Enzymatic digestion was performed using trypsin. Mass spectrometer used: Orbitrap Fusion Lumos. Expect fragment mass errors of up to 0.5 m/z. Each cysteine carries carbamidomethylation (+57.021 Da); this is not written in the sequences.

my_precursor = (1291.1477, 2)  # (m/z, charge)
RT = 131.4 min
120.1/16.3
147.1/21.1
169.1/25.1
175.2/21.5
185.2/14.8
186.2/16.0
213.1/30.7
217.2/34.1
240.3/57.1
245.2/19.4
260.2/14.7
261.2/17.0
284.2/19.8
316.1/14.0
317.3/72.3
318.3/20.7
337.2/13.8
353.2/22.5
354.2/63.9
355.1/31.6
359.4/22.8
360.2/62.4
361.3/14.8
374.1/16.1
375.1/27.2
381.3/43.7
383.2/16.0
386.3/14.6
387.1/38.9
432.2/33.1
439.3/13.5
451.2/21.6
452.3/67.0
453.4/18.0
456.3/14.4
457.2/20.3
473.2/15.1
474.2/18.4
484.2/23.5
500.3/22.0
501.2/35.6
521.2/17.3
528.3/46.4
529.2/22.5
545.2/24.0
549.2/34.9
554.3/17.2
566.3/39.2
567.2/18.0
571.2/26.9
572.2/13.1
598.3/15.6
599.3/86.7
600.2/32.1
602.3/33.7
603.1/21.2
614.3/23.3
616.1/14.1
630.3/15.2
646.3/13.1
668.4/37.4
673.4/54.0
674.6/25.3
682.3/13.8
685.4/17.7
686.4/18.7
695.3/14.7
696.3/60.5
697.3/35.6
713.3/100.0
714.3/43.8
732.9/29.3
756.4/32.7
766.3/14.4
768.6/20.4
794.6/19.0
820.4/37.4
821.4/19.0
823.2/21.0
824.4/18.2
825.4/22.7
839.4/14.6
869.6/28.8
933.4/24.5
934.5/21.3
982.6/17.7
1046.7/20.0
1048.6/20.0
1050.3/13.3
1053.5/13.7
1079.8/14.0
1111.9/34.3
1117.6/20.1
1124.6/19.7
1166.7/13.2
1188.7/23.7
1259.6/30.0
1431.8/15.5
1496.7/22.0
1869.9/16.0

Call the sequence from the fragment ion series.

Precursor m/z 1291.1477, charge 2+, neutral mass 2580.281 Da.

y fragments, read from the C-terminus, starting with one water and one proton (19.018):
y1 147.1: +128.1 = K/Q
y2 260.2: +113.1 = L/I
y3 317.3: +57.1 = G
y4 432.2: +114.9 = D
y5 545.2: +113.0 = L/I
y6 602.3: +57.1 = G
y7 673.4: +71.1 = A
y8 820.4: +147.0 = a mass that would fit F, or M(+15.99)
y9 933.4: +113.0 = L/I
y10 1046.7: +113.3 = L/I
y11 1117.6: +70.9 = A
y12 1188.7: +71.1 = A
Taking the last y ion from MH+ leaves 1392.6 = an open gap

The b ladder begins at 1.007 (a proton) and is read from the N-terminus:
b2 245.2: +244.2 = maybe D + E, or F + P, or L/I + M, or M(+15.99) + P; order not shown
b3 360.2: +115.0 = D
b4 457.2: +97.0 = P
b5 528.3: +71.1 = A
b6 599.3: +71.0 = A
b7 713.3: +114.0 = N

Between the cleavages of b 713.3 and y 1188.7, by the precursor mass: 680.3 = an open gap

Together the steps give <244.2>DPAAN<680.3>AALL<147.0>AGLDGL(K/Q), with each open stretch written as its mass. Any L could be I.

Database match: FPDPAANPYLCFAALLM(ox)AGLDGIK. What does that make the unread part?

FP accounts for the 244.2 gap (calc. 244.121).
PYLC(cam)F accounts for the 680.3 gap (calc. 680.299).
M(ox) accounts for the 147.0 gap (calc. 147.035).
The whole peptide comes to 2580.276 Da, against 2580.281 measured.

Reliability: 0.99
Fragment assignments:
y1	147.1
a2	217.2
b2	245.2
y2	260.2
y3	317.3
b3	360.2
b3 iso1	361.3
y4	432.2
b4	457.2
b5	528.3
y5	545.2
a6	571.2
b6	599.3
b6 iso1	600.2
y6	602.3
y13++	668.4
y7	673.4
b7-H2O	695.3
b7-NH3	696.3
b7-NH3 iso1	697.3
b7	713.3
b7 iso1	714.3
y8	820.4
y8 iso1	821.4
y9	933.4
y10	1046.7
y21++	1111.9
y11	1117.6
y12	1188.7